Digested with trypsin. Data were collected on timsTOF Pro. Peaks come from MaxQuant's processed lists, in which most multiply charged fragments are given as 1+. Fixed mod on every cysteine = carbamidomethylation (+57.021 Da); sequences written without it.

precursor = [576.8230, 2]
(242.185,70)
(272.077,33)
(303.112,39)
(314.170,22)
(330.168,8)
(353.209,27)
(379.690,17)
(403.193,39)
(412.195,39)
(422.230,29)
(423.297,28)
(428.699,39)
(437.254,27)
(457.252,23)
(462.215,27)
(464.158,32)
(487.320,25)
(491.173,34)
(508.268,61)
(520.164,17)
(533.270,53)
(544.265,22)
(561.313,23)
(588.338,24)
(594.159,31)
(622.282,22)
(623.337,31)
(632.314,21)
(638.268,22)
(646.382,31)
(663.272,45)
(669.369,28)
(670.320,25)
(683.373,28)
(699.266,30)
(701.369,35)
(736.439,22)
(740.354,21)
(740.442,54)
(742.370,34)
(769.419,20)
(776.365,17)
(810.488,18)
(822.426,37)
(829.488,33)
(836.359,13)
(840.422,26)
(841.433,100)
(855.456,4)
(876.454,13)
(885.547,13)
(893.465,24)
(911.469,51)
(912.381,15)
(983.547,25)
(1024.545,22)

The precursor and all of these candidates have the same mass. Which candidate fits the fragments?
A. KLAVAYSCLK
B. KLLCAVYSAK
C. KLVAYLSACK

The answer is A. How many b and y ions does each candidate match? 7 for A, 3 for B and 3 for C.

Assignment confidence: almost certain
Peak identities: 242.185 (b2); 911.469 (y8); 403.193 (y3-NH3); 822.426 (y7-H2O); 646.382 (b6); 840.422 (y7); 670.320 (y5); 893.465 (b8); 1024.545 (y9)